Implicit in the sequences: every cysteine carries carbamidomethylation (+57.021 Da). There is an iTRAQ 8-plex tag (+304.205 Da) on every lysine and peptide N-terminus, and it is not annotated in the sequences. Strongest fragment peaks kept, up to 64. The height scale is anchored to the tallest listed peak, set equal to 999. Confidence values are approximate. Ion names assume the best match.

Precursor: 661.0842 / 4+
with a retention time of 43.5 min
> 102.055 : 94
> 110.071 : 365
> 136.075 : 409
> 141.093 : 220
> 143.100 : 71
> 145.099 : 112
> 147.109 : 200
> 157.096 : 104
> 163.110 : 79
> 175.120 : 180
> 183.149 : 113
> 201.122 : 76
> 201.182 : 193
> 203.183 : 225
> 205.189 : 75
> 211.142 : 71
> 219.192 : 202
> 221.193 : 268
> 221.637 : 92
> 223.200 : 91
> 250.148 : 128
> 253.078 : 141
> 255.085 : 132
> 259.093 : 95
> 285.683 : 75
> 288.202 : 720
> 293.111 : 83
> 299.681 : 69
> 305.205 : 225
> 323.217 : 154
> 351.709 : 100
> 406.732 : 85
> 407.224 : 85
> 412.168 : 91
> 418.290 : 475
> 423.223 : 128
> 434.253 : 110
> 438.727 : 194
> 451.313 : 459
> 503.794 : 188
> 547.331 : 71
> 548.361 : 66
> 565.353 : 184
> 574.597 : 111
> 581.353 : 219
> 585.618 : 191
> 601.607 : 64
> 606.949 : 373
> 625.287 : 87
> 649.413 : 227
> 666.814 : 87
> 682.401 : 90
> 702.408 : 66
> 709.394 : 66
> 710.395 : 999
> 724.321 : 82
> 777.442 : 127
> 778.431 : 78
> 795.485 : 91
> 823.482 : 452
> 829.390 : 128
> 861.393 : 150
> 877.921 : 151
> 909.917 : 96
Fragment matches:
mz,ion
451.313,y1
565.353,y2
702.408,y3
351.709,y3^2
625.287,y8^2
861.393,y12^2
574.597,y12^3
909.917,y13^2
606.949,y13^3
418.290,b1
581.353,b2
710.395,b3
823.482,b4
407.224,y4-17^2
829.390,y12-64^2
877.921,y13-64^2
682.401,a3
795.485,a4
183.149,LP-28 internal
211.142,LP internal
293.111,YE internal
102.055,imm. E
110.071,imm. H
136.075,imm. Y
Proposed peptide: LYELPPLDM(ox)GSCDQHNK (0.75); alternatively LYELPP(ox)LDMGSCDQHNK (0.20)
The site of the modification is ambiguous.
From protein: Uncharacterized protein (C7M84_022160, A0A3R7PF32)
Location: 58-74
Neutral mass: 2640.308 Da

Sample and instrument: This sample is of Penaeus vannamei origin. Enzymatic digestion was performed using trypsin. The spectra were recorded on Q Exactive HF.